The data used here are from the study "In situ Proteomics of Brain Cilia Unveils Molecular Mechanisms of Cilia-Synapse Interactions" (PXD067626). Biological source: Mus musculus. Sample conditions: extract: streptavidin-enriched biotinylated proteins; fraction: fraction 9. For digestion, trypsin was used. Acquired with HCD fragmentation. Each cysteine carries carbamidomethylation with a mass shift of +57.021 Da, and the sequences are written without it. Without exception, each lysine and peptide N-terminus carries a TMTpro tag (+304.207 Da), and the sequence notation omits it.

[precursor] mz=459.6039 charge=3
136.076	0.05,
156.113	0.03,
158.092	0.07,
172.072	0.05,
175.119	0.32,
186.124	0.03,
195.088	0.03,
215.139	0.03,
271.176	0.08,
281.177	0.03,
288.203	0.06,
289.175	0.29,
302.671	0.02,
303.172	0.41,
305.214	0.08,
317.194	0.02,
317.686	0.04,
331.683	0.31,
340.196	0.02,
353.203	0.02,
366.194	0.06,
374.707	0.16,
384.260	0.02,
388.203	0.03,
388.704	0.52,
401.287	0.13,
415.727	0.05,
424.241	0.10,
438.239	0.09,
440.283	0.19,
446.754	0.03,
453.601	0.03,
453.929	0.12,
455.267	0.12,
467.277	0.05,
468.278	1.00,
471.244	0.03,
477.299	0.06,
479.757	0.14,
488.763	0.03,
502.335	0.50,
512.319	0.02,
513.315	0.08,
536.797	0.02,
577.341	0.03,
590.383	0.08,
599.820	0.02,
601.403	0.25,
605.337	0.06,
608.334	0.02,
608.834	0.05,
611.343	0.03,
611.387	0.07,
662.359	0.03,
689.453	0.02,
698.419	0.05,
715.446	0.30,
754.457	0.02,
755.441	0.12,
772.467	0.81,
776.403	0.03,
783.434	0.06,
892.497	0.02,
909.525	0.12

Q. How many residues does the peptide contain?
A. Residues: 9.

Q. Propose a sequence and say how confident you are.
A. YHGNVTLLR, 0.99

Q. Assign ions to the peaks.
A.
175.119,y1
288.203,y2
401.287,y3
502.335,y4
601.403,y5
715.446,y6
772.467,y7
909.525,y8
455.267,y8^2+
468.278,b1
605.337,b2
303.172,b2^2+
662.359,b3
331.683,b3^2+
776.403,b4
388.704,b4^2+
438.239,b5^2+
488.763,b6^2+
158.092,y1-17
271.176,y2-17
384.260,y3-17
698.419,y6-17
754.457,y7-18
755.441,y7-17
892.497,y8-17
446.754,y8-17^2+
479.757,b6-18^2+
440.283,a1
577.341,a2
453.601,prec-18^3+
453.929,prec-17^3+
172.072,int. GN
195.088,int. HG
215.139,int. TL
136.076,imm. Y
305.214,tag ion

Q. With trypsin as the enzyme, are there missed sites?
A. It has none.